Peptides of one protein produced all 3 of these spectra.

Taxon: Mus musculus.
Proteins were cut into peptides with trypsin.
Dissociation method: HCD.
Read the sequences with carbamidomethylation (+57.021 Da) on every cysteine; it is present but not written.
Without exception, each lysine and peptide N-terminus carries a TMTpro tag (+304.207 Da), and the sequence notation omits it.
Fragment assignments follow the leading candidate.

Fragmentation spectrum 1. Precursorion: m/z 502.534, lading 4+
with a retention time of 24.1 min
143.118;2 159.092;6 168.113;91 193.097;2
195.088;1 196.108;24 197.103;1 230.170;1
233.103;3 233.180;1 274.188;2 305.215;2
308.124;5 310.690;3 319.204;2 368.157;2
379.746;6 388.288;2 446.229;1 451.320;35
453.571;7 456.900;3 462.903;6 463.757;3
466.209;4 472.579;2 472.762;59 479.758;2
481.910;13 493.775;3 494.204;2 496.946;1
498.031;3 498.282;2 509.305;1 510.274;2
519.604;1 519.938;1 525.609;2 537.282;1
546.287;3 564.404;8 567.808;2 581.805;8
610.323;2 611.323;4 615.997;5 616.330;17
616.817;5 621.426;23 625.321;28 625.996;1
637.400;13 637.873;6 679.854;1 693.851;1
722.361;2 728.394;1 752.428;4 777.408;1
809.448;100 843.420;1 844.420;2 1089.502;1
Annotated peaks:
  451.32 y1+ +K
  564.40 y2+ +L
  621.43 y3+ +G
  379.75 y4++ +H
  509.31 y7++ +TAS
  446.23 b5++
  546.29 b7++ +VT
  581.81 b8++ +A
  625.32 b9++ +S
  693.85 b10++ +H
  462.90 b10+++
  722.36 b11++ +G
  481.91 b11+++
  519.60 b12+++ +L
  537.28 b7-H2O++
  498.03 parent-H2O++++
  498.28 parent-NH3++++
  305.22 cleaved tag
  519.94 b12+++ 13C
Proposed sequence: DREGEVTASHGLK 0.99

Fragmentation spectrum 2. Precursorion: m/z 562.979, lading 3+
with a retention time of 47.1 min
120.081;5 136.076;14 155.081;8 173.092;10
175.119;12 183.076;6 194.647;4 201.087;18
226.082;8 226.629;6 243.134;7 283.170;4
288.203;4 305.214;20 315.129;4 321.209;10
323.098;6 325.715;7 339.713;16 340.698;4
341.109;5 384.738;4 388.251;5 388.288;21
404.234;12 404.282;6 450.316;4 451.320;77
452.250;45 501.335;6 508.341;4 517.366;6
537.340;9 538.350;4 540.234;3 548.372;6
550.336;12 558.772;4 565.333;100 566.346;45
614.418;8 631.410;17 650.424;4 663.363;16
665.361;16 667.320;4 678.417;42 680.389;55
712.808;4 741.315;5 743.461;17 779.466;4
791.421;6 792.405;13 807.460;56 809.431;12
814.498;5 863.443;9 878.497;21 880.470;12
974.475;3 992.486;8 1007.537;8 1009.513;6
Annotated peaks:
  451.32 y1+ +K
  566.35 y2+ +D
  680.39 y3+ +N
  340.70 y3++
  809.43 y4+ +E
  880.47 y5+ +A
  1009.51 y6+ +E
  452.25 b1+ +M(+15.99)
  565.33 b2+ +L
  678.42 b3+ +L
  807.46 b4+ +E
  878.50 b5+ +A
  1007.54 b6+ +E
  663.36 y3-NH3+
  791.42 y4-H2O+
  792.41 y4-NH3+
  863.44 y5-NH3+
  992.49 y6-NH3+
  501.34 b2-CH4SO+
  614.42 b3-CH4SO+
  743.46 b4-CH4SO+
  814.50 b5-CH4SO+
  537.34 a2+
  650.42 a3+
  779.47 a4+
  173.09 EA-CO internal
  183.08 EA-H2O internal
  201.09 EA internal
  243.13 LE internal
  315.13 AEN internal
  305.21 cleaved tag
Proposed sequence: M(+15.99)LLEAENDK 0.99

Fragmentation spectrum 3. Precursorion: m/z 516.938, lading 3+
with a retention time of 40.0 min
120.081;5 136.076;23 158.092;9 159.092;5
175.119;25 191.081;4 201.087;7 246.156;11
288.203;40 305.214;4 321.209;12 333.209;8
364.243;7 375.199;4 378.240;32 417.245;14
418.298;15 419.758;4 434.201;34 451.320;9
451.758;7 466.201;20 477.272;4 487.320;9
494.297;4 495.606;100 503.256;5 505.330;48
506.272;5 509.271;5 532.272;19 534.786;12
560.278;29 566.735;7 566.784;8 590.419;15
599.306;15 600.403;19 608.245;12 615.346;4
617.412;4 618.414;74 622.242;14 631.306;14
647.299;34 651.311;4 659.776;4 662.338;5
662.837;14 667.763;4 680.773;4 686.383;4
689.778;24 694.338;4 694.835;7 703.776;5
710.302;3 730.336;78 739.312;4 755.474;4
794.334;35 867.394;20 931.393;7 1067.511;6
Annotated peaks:
  175.12 y1+ +R
  288.20 y2+ +L
  417.25 y3+ +E
  532.27 y4+ +D
  647.30 y5+ +D
  794.33 y6+ +M(+15.99)
  931.39 y7+ +H
  466.20 y7++
  418.30 b1+ +L
  505.33 b2+ +S
  618.41 b3+ +I
  755.47 b4+ +H
  378.24 b4++
  451.76 b5++ +M(+15.99)
  509.27 b6++ +D
  566.78 b7++ +D
  631.31 b8++ +E
  158.09 y1-NH3+
  730.34 y6-CH4SO+
  867.39 y7-CH4SO+
  434.20 y7-CH4SO++
  1067.51 y9-CH4SO+
  487.32 b2-H2O+
  600.40 b3-H2O+
  590.42 a3+
  495.61 parent-CH4SO+++
  305.21 cleaved tag
Proposed sequence: LSIHM(+15.99)DDELR 0.99

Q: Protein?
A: Protein furry homolog (Fry, E9Q8I9).